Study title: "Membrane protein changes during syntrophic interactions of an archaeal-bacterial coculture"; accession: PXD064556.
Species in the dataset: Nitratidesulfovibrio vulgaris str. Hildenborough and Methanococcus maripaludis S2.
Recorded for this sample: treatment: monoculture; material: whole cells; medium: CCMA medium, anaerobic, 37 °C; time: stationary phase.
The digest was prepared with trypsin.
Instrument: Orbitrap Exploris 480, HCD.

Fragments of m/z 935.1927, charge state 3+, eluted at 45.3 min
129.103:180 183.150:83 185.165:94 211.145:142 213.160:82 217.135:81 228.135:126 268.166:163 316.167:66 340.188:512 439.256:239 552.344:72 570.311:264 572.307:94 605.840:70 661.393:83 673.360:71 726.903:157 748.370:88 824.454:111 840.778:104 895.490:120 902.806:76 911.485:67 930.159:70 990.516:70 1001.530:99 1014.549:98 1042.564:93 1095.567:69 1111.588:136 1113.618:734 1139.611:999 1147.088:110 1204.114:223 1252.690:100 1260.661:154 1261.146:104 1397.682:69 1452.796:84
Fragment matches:
- 661.39: y6
- 824.45: y7
- 895.49: y8
- 1042.56: y9
- 1139.61: y10
- 570.31: y10^2
- 1252.69: y11
- 213.16: b2
- 1014.55: b10
- 1113.62: b11
- 605.84: b12^2
- 1452.80: b14
- 726.90: b14^2
- 129.10: y1-H2O
- 185.17: a2
- 183.15: int PL-CO
- 211.15: int PL
- 228.14: int LN
- 268.17: int AVP
- 316.17: int PFA
- 340.19: int PLE
- 439.26: int VPLE
- 552.34: int PLEVI
Best hit: LVESLGDKTAVPLEVIPFAYSTVLNK (prob. 90%)
PTMs: none
Formula: C130H211N29O39
Intensity explained: 73%
Cleavages seen: 11 of 25
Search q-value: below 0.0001
Source protein: Ribose-5-phosphate isomerase A (rpiA, Q6LY04)
Measured neutral mass: 2802.556 Da
Order not shown by the fragments: L1-V2, E3-A10, L13-E14, S21-K26